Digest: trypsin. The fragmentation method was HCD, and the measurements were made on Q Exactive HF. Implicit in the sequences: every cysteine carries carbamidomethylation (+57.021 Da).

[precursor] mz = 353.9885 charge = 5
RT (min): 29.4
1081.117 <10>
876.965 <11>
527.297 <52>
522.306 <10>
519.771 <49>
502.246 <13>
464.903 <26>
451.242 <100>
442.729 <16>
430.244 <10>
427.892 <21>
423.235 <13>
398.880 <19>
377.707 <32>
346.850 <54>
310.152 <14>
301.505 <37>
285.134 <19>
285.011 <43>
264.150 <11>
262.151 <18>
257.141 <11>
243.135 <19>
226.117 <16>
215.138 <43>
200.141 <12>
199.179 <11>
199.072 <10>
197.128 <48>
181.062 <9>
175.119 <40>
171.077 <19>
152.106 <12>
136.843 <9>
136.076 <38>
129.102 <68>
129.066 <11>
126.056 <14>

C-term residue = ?
Arginine, symbol R.

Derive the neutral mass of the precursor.
By the relation M = (m/z − 1.00728) × 5, M is 1764.906 Da.

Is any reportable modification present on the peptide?
No modification to report.

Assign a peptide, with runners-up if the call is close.
ELLESGVHFGHQTRR (secure)

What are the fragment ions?
ion	m/z
y7++	451.242
y8+++	346.850
y8++	519.771
a2	215.138
y1	175.119
y6++	377.707
y11+++	427.892
y10+++	398.880
HF internal	285.134
b2	243.135
y7-NH3++	442.729
HF-CO internal	257.141

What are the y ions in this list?
y1, y6, y7, y8, y10 and y11.

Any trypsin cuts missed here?
Yes, 1: after R14.

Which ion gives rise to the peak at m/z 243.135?
The signal at m/z 243.135 corresponds to b2, namely the first 2 residues (EL), charge 1+.